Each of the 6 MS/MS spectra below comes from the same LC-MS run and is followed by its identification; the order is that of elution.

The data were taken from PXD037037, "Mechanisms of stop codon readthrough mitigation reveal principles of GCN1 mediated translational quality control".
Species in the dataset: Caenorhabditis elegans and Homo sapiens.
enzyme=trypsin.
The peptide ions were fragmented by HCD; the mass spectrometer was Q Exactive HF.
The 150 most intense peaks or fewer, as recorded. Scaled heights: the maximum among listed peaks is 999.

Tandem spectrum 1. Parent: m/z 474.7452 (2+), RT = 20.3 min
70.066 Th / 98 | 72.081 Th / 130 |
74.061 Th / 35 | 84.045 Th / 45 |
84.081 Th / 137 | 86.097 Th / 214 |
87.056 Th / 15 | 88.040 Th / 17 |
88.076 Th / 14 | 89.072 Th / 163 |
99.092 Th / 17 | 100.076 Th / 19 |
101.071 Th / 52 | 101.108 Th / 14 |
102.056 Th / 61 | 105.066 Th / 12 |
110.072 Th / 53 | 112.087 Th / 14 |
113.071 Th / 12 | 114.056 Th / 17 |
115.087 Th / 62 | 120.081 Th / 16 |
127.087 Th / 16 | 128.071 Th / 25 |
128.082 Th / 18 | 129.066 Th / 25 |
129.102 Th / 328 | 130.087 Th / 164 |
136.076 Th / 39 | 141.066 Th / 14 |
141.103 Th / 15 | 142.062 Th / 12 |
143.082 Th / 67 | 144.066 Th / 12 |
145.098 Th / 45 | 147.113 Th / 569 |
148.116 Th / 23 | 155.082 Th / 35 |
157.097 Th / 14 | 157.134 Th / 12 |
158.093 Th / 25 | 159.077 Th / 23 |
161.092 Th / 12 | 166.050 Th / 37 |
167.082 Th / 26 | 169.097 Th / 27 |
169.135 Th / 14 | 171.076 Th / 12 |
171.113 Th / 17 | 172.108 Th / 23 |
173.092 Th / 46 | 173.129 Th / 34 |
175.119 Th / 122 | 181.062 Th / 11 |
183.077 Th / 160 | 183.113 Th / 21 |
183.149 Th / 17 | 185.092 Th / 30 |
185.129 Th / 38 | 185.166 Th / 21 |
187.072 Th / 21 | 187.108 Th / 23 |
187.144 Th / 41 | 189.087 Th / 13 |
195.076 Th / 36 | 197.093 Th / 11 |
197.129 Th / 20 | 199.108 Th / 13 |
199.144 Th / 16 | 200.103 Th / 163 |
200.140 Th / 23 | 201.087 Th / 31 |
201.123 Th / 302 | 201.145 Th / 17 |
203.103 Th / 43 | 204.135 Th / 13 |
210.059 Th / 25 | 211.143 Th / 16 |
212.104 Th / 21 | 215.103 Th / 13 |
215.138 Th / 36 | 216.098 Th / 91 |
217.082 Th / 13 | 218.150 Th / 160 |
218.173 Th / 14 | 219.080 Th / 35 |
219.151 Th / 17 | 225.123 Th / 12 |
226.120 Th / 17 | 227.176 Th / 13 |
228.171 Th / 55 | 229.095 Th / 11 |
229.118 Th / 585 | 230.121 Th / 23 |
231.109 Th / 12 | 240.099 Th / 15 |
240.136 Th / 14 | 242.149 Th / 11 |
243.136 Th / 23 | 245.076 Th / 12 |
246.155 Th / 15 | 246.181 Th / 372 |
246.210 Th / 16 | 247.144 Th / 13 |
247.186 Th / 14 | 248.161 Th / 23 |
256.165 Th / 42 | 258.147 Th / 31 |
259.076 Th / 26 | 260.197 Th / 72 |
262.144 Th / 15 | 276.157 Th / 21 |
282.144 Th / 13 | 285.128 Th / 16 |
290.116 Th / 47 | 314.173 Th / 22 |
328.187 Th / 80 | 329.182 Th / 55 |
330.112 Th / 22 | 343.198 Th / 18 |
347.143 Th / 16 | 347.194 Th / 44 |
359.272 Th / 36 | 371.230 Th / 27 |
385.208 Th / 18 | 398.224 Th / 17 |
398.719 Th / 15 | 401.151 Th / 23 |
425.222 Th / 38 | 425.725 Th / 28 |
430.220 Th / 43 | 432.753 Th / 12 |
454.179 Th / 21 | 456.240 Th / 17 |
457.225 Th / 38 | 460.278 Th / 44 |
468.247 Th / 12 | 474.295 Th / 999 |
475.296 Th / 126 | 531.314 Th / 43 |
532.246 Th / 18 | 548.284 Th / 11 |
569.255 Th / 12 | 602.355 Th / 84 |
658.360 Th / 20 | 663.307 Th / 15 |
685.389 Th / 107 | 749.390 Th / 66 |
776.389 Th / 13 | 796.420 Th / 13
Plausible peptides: {"AQM[+15.9949]AALEAK": 0.99}
Peaks accounted for:
147.113,y1
218.150,y2
347.194,y3
460.278,y4
531.314,y5
602.355,y6
749.390,y7
200.103,b2
347.143,b3
129.102,y1-H2O
130.087,y1-NH3
200.140,y2-H2O
201.123,y2-NH3
329.182,y3-H2O
685.389,y7-CH4SO
430.220,y8-H2O^2
183.077,b2-NH3
330.112,b3-NH3
401.151,b4-NH3
172.108,a2
256.165,AAL internal
290.116,M[+15.9949]AA internal
314.173,ALE internal
385.208,AALE internal
84.045,immonium E-H2O
84.081,immonium K-NH3
86.097,immonium L/I
101.071,immonium Q
101.108,immonium K
102.056,immonium E
148.116,y1 isotope
219.151,y2 isotope

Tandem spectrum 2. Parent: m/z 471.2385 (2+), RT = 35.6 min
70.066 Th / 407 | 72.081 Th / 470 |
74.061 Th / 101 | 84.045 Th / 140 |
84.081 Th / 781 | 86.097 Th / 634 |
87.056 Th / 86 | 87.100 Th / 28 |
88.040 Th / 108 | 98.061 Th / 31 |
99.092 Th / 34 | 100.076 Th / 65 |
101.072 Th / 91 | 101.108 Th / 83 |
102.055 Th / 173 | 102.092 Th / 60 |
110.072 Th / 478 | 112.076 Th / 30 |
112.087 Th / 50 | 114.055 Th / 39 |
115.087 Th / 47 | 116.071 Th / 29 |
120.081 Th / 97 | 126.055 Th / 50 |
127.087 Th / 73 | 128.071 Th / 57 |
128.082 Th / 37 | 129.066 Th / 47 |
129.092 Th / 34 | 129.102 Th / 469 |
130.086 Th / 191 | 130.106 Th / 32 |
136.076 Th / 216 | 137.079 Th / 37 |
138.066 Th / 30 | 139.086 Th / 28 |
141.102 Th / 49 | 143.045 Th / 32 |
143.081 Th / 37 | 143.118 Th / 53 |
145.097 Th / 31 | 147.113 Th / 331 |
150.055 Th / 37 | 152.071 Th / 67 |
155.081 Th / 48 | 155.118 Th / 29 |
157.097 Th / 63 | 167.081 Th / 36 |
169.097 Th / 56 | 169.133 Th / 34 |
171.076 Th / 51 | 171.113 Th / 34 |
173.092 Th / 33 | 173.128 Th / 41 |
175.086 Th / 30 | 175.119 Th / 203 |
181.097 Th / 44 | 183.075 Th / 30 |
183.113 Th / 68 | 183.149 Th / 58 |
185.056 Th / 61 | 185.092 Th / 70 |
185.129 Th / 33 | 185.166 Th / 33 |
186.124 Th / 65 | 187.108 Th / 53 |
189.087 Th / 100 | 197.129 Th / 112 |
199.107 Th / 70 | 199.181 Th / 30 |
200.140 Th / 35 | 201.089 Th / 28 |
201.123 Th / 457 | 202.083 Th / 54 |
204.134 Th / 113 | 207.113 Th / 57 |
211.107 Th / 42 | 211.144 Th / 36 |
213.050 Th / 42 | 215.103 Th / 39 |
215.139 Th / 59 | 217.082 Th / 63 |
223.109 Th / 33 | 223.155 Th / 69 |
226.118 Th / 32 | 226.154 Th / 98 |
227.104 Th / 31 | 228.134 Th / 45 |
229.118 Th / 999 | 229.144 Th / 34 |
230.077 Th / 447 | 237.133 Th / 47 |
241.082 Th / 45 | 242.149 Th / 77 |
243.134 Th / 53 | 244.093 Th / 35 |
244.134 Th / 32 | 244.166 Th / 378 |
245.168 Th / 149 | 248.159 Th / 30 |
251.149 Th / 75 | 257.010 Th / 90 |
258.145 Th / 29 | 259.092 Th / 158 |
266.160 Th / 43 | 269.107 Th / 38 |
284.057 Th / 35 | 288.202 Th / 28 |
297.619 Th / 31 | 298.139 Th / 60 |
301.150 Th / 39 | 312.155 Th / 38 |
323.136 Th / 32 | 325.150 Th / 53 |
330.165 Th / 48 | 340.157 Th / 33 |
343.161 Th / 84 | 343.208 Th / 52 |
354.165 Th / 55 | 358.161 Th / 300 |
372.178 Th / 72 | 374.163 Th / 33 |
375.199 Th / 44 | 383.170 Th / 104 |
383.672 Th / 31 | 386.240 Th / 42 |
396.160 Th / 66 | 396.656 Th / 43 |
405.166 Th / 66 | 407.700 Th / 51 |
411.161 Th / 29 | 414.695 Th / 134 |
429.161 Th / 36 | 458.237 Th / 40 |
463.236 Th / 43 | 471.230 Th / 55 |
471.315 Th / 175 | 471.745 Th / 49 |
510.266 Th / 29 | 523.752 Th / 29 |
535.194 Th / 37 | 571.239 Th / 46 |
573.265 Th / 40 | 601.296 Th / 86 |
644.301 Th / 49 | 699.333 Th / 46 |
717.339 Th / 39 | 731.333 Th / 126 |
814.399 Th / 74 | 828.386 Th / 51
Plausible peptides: {"IPSADDAPR": 0.90}
Peaks accounted for:
175.119,y1
343.208,y3
458.237,y4
573.265,y5
644.301,y6
731.333,y7
828.386,y8
414.695,y8^2
211.144,b2
183.149,a2
70.066,immonium P
86.097,immonium L/I
88.040,immonium D
112.087,immonium R-NH3
87.100,immonium L/I isotope

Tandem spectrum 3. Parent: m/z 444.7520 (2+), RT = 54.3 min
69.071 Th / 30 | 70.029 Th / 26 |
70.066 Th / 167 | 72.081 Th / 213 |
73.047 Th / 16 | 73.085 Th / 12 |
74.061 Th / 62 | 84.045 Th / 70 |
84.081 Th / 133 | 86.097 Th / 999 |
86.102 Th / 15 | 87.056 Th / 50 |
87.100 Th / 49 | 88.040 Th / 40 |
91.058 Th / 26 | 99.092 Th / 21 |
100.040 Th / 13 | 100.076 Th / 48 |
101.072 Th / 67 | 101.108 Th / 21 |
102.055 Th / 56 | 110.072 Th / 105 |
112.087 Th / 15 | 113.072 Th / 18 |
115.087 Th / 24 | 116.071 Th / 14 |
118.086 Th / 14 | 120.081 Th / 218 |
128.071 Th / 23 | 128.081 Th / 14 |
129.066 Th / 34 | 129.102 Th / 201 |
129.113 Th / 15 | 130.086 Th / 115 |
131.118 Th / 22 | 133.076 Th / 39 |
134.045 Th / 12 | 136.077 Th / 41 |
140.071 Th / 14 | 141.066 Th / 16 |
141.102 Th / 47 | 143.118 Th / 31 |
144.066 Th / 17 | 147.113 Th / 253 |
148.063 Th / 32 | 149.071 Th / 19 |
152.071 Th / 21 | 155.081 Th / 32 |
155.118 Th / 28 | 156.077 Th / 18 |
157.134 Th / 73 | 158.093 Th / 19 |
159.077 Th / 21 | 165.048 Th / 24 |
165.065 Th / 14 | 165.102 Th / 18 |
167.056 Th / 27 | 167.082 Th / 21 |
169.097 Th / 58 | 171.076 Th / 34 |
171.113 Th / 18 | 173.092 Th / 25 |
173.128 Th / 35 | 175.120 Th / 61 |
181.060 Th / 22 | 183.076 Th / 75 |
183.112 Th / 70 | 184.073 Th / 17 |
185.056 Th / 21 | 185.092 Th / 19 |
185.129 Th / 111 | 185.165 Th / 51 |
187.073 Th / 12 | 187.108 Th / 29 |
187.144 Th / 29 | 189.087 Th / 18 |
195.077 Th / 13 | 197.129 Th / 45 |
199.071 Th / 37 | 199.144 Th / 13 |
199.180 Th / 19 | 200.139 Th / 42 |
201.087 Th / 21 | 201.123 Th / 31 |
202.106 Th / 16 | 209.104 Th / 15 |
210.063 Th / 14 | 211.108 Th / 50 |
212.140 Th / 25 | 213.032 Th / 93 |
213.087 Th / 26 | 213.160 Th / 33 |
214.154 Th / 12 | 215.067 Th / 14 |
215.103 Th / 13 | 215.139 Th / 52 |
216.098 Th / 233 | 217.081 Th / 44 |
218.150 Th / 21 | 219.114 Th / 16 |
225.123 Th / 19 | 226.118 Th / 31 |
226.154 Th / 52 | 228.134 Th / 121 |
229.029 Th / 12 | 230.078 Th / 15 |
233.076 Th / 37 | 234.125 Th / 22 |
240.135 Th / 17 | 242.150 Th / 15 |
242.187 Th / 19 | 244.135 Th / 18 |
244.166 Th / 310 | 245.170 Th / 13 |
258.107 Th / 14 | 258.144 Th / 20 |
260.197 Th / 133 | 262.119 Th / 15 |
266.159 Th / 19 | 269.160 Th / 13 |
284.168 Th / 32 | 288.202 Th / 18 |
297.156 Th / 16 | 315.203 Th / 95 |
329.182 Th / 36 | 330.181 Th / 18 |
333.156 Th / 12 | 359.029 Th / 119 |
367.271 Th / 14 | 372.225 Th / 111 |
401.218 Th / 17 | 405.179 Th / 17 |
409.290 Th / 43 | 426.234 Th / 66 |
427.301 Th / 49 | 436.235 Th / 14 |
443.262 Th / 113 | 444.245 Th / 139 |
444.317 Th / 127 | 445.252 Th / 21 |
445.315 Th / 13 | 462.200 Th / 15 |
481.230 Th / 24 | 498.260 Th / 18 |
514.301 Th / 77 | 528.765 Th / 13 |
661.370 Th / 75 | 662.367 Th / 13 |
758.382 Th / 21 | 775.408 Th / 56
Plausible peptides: {"INFAAGPAK": 0.99}
Peaks accounted for:
147.113,y1
218.150,y2
315.203,y3
372.225,y4
514.301,y6
661.370,y7
775.408,y8
228.134,b2
129.102,y1-H2O
130.086,y1-NH3
201.123,y2-NH3
426.234,y5-NH3
758.382,y8-NH3
211.108,b2-NH3
200.139,a2
436.235,parent-NH3^2
226.118,AGP internal
297.156,AAGP internal
333.156,NFA internal
70.066,immonium P
84.081,immonium K-NH3
86.097,immonium L/I
87.056,immonium N
101.108,immonium K
120.081,immonium F
87.100,immonium L/I isotope
662.367,y7 isotope

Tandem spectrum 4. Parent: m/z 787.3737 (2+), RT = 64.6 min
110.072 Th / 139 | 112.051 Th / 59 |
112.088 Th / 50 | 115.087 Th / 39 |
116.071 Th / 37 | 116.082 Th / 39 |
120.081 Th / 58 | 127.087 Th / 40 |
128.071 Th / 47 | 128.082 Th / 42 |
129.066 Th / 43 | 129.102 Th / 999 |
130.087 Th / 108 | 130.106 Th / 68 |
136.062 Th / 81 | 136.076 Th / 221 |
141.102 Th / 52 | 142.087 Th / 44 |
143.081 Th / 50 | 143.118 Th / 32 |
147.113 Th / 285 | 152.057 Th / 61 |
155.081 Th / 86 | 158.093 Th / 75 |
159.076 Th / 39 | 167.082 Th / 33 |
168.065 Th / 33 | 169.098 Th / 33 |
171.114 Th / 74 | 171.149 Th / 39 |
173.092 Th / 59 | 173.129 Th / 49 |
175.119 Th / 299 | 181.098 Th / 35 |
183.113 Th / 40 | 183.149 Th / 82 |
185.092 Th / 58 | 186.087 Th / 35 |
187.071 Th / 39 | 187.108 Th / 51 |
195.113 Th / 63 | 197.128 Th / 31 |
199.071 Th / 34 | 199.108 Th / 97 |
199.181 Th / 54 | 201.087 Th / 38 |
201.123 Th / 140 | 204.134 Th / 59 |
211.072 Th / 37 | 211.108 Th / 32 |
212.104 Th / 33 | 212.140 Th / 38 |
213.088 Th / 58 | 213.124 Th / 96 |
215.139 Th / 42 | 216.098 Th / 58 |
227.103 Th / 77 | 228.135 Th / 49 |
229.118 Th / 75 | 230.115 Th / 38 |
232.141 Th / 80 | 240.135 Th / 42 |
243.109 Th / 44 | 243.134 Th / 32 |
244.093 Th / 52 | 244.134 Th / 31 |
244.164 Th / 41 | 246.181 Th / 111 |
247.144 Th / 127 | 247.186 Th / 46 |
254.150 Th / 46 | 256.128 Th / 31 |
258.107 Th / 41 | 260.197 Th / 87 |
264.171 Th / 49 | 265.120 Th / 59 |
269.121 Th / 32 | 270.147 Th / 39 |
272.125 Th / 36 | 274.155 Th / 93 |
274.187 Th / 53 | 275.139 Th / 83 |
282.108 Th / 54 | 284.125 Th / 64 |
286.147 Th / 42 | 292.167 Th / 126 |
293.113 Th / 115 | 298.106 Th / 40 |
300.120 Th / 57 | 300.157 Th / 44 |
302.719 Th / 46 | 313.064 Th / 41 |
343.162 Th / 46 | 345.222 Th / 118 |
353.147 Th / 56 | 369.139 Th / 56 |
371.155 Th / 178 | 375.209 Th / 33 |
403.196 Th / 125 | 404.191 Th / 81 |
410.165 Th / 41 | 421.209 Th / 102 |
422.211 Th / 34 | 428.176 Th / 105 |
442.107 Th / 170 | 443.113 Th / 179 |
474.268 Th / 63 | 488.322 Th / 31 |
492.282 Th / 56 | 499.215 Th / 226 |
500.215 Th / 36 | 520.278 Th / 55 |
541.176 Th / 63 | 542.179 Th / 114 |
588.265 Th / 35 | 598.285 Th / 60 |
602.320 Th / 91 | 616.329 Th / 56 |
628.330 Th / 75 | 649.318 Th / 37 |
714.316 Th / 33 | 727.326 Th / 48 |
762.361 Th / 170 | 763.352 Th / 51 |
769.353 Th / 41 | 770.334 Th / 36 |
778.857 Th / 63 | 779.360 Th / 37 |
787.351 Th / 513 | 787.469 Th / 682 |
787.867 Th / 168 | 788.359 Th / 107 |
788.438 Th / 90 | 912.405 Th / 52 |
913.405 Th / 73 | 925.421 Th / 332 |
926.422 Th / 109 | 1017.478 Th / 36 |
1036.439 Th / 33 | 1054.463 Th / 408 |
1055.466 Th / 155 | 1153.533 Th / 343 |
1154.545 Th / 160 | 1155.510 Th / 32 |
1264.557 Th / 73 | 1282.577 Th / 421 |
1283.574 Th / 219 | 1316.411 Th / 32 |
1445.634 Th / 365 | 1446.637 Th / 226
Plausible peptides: {"KYEVEYC[+57.0215]QELGR": 0.99}
Peaks accounted for:
175.119,y1
232.141,y2
345.222,y3
474.268,y4
762.361,y6
925.421,y7
1054.463,y8
1153.533,y9
1282.577,y10
1445.634,y11
292.167,b2
421.209,b3
520.278,b4
649.318,b5
158.093,y1-NH3
1264.557,y10-H2O
714.316,y11-H2O^2
274.155,b2-H2O
275.139,b2-NH3
403.196,b3-H2O
264.171,a2
492.282,a4
778.857,parent-NH3^2
300.157,ELG internal
112.088,immonium R-NH3
136.076,immonium Y
422.211,b3 isotope
779.360,parent-NH3^2 isotope
926.422,y7 isotope
1055.466,y8 isotope
1154.545,y9 isotope
1283.574,y10 isotope
1446.637,y11 isotope

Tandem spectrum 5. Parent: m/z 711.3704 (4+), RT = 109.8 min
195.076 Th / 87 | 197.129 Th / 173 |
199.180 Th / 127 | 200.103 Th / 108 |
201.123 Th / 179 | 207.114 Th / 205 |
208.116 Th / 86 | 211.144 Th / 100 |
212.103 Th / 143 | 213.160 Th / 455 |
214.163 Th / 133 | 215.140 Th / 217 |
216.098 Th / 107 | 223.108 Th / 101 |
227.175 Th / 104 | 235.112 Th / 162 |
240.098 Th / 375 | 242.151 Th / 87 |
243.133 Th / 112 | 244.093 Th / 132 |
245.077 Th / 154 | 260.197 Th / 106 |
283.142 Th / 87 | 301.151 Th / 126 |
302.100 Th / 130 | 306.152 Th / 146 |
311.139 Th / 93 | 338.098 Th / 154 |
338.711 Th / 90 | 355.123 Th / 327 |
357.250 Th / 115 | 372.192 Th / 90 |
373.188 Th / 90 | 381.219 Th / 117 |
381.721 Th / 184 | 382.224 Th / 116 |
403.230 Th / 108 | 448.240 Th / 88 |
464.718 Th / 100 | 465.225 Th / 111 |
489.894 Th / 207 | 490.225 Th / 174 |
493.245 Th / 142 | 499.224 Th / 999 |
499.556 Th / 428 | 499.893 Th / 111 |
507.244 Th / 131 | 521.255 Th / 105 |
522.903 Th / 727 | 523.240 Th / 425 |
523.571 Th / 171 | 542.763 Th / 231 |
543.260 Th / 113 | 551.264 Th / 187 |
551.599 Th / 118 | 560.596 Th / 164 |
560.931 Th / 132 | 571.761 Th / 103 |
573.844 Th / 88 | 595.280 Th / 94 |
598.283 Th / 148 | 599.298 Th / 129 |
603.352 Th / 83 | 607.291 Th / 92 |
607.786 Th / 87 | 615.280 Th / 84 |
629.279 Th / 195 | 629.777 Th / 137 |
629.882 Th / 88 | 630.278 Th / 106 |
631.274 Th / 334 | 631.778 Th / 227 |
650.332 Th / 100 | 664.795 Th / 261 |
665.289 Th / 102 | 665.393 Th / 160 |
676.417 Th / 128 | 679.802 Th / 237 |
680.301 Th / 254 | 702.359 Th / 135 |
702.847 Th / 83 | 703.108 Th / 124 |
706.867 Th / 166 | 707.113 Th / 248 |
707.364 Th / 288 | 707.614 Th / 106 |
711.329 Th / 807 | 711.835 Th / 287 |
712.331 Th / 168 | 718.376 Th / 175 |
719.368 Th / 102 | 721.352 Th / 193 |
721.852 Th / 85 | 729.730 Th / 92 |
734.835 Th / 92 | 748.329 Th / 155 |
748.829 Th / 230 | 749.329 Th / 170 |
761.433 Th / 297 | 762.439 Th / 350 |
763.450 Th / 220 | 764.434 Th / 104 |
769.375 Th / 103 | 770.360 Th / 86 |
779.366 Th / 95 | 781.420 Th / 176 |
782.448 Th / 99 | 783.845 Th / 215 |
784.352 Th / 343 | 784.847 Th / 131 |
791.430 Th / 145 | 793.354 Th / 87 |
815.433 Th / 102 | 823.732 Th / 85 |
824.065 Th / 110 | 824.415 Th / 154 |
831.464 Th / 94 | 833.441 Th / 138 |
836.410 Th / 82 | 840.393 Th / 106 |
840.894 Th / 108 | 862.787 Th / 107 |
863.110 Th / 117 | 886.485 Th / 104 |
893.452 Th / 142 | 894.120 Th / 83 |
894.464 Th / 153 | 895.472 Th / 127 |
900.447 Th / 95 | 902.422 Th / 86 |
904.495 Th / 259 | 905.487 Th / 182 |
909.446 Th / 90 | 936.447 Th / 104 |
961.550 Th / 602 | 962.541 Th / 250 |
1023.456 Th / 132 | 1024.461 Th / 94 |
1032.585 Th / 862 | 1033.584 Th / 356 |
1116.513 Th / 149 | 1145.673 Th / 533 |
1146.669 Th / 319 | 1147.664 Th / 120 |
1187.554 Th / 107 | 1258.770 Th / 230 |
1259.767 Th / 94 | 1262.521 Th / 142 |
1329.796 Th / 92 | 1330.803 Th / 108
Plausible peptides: {"QQDEGVSDRTYPHAIIAGIDRYPLK": 0.99}
Peaks accounted for:
260.197,y2
357.250,y3
676.417,y5
338.711,y5^2
791.430,y6
961.550,y8
1032.585,y9
1145.673,y10
1258.770,y11
629.882,y11^2
1329.796,y12
665.393,y12^2
782.448,y14^2
781.420,y21^3
862.787,y23^3
905.487,y24^3
1116.513,b10
240.098,b2-NH3
355.123,b3-NH3
499.224,b9-H2O^2
1262.521,b11-NH3
631.274,b11-H2O^2
679.802,b12-H2O^2
680.301,b12-NH3^2
748.329,b13-H2O^2
748.829,b13-NH3^2
783.845,b14-H2O^2
784.352,b14-NH3^2
840.393,b15-H2O^2
706.867,parent-H2O^4
707.113,parent-NH3^4
199.180,II-CO internal
211.144,PL internal
216.098,QD-CO internal
227.175,II internal
242.151,IAG internal
244.093,QD internal
245.077,DE internal
302.100,DEG internal
631.778,b11-H2O^2 isotope
707.364,parent-NH3^4 isotope
707.614,parent-NH3^4 2nd isotope
749.329,b13-NH3^2 isotope
784.847,b14-NH3^2 isotope
840.894,b15-H2O^2 isotope
1033.584,y9 isotope
1146.669,y10 isotope
1147.664,y10 2nd isotope
1259.767,y11 isotope
1330.803,y12 isotope

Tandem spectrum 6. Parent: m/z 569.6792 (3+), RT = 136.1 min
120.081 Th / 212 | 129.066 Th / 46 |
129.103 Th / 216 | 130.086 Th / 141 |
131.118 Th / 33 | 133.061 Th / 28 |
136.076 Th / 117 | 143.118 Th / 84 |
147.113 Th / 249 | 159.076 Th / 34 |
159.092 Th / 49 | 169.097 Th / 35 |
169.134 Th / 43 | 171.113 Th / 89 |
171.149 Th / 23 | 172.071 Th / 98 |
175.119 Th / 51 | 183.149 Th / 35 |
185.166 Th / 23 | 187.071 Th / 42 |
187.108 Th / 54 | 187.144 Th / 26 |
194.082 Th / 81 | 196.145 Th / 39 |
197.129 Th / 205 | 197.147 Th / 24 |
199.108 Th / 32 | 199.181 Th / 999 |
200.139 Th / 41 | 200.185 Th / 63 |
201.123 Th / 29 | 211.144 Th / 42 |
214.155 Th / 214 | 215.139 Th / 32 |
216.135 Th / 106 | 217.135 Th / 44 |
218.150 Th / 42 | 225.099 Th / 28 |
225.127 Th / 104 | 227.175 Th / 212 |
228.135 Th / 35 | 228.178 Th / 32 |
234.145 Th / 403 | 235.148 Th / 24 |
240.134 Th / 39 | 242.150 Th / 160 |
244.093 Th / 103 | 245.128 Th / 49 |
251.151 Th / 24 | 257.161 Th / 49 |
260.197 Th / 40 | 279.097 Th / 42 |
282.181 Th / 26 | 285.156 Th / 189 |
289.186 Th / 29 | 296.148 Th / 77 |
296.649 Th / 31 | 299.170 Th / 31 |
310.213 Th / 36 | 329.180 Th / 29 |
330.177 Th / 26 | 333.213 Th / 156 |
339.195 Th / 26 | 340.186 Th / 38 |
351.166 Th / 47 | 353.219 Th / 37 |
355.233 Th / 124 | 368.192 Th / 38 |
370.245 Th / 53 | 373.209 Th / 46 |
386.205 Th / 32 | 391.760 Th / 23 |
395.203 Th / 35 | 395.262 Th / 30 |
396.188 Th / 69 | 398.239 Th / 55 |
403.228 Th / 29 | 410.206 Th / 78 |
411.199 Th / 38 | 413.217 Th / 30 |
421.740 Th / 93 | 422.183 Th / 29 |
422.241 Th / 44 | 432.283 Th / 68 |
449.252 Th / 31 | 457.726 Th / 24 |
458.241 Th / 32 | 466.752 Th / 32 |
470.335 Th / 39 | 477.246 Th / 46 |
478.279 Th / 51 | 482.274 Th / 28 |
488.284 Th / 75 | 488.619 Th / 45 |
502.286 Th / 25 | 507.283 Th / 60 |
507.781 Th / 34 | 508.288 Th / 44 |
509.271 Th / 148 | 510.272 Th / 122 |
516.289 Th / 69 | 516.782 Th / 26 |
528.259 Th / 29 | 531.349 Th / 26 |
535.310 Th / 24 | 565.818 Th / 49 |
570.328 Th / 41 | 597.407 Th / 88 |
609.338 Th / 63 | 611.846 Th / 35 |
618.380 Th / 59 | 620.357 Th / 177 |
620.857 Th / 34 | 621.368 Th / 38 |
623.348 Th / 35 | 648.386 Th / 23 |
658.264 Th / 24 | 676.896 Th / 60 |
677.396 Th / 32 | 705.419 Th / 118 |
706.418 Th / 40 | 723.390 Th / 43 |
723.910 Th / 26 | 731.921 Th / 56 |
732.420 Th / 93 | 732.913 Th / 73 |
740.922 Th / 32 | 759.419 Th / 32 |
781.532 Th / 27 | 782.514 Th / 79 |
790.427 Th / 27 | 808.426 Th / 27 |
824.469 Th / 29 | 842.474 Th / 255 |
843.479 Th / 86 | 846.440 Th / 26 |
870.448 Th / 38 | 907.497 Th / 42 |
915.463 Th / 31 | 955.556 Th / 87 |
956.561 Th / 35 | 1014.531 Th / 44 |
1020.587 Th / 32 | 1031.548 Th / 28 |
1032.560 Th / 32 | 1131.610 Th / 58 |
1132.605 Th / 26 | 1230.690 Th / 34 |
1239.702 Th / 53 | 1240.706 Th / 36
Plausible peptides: {"LIQIGNLIHSSVVVSK": 0.99}
Peaks accounted for:
147.113,y1
234.145,y2
333.213,y3
432.283,y4
531.349,y5
618.380,y6
705.419,y7
842.474,y8
421.740,y8^2
955.556,y9
478.279,y9^2
1239.702,y12
620.357,y12^2
676.896,y13^2
740.922,y14^2
227.175,b2
355.233,b3
129.103,y1-H2O
130.086,y1-NH3
216.135,y2-H2O
824.469,y8-H2O
611.846,y12-NH3^2
731.921,y14-H2O^2
732.420,y14-NH3^2
621.368,b6-H2O
199.181,a2
143.118,IG-CO internal
169.097,SV-H2O internal
171.113,IG internal
172.071,GN internal
187.108,SV internal
200.139,NL-CO internal
214.155,IQ-CO internal
225.099,HS internal
228.135,NL internal
242.150,IQ internal
251.151,IH internal
285.156,IGN internal
299.170,QIG internal
373.209,SSVV internal
398.239,IGNL internal
411.199,HSSV internal
200.185,a2 isotope
228.178,b2 isotope
235.148,y2 isotope
422.241,y8^2 isotope
620.857,y12^2 isotope
677.396,y13^2 isotope
706.418,y7 isotope
843.479,y8 isotope
956.561,y9 isotope
1240.706,y12 isotope